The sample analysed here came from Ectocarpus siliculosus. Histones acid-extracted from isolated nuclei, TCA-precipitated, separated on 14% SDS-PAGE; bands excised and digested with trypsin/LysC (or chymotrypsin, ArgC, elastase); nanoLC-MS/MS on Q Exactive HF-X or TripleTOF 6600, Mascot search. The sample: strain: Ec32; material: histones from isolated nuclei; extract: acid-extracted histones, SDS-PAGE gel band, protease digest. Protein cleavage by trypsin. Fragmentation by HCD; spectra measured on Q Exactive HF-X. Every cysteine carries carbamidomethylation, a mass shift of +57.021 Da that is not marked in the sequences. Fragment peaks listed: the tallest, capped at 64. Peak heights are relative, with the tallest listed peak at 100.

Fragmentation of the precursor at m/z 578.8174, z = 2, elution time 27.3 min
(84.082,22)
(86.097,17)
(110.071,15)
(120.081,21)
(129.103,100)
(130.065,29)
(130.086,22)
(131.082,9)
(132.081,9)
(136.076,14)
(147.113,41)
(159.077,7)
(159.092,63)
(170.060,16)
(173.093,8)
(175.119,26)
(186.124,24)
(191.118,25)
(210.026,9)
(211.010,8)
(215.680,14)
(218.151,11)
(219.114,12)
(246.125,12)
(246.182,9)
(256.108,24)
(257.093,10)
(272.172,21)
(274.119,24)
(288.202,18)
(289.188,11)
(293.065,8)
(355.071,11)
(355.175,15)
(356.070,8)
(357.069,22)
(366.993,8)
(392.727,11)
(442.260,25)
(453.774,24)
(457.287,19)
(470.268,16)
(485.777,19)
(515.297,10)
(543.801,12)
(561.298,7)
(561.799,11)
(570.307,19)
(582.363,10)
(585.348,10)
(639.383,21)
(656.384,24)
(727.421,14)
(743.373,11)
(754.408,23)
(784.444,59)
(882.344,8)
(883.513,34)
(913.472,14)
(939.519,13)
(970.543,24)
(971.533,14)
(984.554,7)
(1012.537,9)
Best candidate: WSVGAAQGKPR
Reliability: high
Modified residues: none; Formula: C51H81N17O14; Theoretical neutral mass: 1155.6149 Da; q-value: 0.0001; Source protein: Uncharacterized protein (Esi_0149_0035, D7FKV4); Protein positions: 70-80; Organism: Ectocarpus siliculosus; Order not fixed by the main ion series: G8-K9
Matched peaks:
- y1, 175.119
- y2, 272.172
- y4, 457.287
- y5, 585.348
- y6, 656.384
- y7, 727.421
- y8, 784.444
- y8++, 392.727
- y9, 883.513
- y9++, 442.260
- y10, 970.543
- y10++, 485.777
- b2, 274.119
- b2-H2O, 256.108
- b3-H2O, 355.175
- a2, 246.125
- p-NH3++, 570.307
- imm K-NH3, 84.082
- imm W, 159.092